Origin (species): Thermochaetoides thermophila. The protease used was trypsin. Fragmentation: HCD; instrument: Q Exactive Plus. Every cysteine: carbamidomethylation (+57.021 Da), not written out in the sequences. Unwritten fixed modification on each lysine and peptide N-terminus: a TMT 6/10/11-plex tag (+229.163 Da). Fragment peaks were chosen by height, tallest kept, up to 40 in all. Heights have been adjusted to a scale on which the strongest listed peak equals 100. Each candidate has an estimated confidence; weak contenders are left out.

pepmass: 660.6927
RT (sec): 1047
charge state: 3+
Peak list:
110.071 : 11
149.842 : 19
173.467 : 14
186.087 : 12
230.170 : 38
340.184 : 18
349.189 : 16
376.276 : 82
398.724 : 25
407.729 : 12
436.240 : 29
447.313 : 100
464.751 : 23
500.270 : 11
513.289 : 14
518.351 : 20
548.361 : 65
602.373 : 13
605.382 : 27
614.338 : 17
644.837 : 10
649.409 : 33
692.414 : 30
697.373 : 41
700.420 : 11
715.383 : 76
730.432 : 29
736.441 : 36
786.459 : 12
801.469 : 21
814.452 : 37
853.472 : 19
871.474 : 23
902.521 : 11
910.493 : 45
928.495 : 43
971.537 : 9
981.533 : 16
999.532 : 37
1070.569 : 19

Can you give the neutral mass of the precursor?
Neutral mass: 1979.056 Da; formula: (m/z − 1.00728) × 3.

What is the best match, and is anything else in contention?
SLTAQATGGSNASSAAK - 0.99

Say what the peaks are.
intact tag	230.170
y1	376.276
y2	447.313
y3	518.351
b4	602.373
y4	605.382
y5	692.414
b5	730.432
b6	801.469
b7	902.521
b9-NH3	999.532

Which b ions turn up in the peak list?
b4, b5, b6 and b7.

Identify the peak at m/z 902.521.
m/z 902.521, ion b7, the first 7 residues (SLTAQAT), charge 1+.

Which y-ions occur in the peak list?
y1, y2, y3, y4 and y5.